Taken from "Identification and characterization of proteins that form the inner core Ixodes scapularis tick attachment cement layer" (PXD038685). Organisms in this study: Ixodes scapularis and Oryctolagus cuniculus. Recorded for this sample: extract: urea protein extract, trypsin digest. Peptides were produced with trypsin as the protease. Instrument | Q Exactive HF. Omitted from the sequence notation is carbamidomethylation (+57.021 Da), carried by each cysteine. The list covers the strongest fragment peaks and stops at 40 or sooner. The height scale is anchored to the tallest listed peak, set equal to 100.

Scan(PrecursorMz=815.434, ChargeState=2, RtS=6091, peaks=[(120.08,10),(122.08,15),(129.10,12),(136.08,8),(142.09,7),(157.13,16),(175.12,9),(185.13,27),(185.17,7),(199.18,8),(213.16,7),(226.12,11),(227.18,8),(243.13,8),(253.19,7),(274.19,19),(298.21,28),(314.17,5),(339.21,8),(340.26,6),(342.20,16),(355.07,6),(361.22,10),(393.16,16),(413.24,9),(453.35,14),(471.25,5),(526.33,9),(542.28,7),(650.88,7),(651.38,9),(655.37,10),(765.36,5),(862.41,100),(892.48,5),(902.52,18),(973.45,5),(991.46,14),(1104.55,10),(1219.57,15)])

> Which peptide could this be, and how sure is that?
* AILLDLEPGTMDSVR, confident, 99%

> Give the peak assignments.
a2 (157.13) | y1 (175.12) | b2 (185.13) | internal IL-CO (199.18) | internal IL (227.18) | internal LE (243.13) | y2 (274.19) | b3 (298.21) | internal ILL (340.26) | internal LLD (342.20) | y3 (361.22) | internal LDLE (471.25) | b5 (526.33) | y7 (765.36) | y8 (862.41) | y9-H2O (973.45) | y9 (991.46) | y10 (1104.55) | y11 (1219.57)